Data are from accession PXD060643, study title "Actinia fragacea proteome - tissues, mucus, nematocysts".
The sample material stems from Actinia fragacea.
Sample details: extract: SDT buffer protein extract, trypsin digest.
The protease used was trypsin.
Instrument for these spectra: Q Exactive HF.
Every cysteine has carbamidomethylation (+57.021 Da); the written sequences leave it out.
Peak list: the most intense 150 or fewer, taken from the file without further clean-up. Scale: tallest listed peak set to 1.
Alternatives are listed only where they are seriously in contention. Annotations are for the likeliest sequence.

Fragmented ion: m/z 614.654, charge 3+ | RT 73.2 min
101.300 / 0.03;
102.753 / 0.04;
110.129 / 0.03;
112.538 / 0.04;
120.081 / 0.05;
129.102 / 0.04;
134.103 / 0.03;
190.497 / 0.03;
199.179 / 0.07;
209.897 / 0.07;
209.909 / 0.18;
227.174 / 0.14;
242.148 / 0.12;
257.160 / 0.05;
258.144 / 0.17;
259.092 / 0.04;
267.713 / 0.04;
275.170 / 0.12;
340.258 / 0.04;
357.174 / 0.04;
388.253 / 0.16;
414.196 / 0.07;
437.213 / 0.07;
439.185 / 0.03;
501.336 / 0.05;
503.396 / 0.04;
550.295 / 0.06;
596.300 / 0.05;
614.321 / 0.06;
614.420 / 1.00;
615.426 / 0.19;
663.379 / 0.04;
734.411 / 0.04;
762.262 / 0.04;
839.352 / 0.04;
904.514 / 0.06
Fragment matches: 437.213 (y_3), 550.295 (y_4), 663.379 (y_5), 734.411 (y_6), 904.514 (y_8), 258.144 (b_2), 839.352 (b_7), 242.148 (internal GLA), 120.081 (F immonium)
Top hit: KEEYMSAVGLALLFDR
How sure: 90%
Alternative assignments: none found
Modifications: none
Calculated mass: 1840.9393 Da
Bond coverage: 7 of 15
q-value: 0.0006
Protein: Uncharacterized protein LOC116306116 (LOC116306116, A0A6P8IXB5)
Location: 413-428
Residues whose order the peaks leave open: K1-E2, E3-A7, G9-L10, F14-R16